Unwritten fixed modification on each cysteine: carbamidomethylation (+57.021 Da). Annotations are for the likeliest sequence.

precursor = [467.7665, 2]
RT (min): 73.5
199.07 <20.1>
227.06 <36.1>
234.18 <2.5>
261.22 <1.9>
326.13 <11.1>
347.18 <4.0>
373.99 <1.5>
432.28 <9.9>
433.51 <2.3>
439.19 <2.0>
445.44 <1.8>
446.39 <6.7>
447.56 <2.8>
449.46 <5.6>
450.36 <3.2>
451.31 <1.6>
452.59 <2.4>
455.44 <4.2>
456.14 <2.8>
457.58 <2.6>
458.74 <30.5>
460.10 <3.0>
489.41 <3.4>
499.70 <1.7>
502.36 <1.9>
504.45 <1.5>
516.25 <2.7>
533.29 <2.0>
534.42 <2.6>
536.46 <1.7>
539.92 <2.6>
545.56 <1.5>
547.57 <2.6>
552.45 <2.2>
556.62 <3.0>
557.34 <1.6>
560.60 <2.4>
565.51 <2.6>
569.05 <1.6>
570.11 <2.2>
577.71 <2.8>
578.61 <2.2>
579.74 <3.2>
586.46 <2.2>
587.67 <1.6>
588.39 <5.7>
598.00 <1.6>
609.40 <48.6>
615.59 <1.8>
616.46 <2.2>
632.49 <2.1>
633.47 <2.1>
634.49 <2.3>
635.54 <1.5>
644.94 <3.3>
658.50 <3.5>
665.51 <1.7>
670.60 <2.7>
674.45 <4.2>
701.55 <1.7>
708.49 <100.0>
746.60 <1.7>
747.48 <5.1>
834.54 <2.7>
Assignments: 234.18 [y(2)], 347.18 [y(3)], 446.39 [y(4)], 609.40 [y(5)], 708.49 [y(6)], 227.06 [b(2)], 326.13 [b(3)], 489.41 [b(4)], 588.39 [b(5)], 199.07 [a(2)], 458.74 [parent-H2O++], 447.56 [y(4) M+1]
Leading candidate: [+26.0157]-AEVYVLSK
How sure: toss-up

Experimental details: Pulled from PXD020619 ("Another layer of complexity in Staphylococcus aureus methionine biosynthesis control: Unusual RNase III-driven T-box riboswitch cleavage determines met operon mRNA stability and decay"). Species of origin: Staphylococcus aureus subsp. aureus str. Newman. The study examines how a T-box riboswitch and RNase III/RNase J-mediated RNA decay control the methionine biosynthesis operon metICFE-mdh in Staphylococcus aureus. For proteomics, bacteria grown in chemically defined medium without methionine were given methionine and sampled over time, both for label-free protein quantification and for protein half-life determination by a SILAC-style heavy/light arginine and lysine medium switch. Cleaved with trypsin. Fragmentation by CID. The fragment scans are low resolution (about ±0.5 m/z).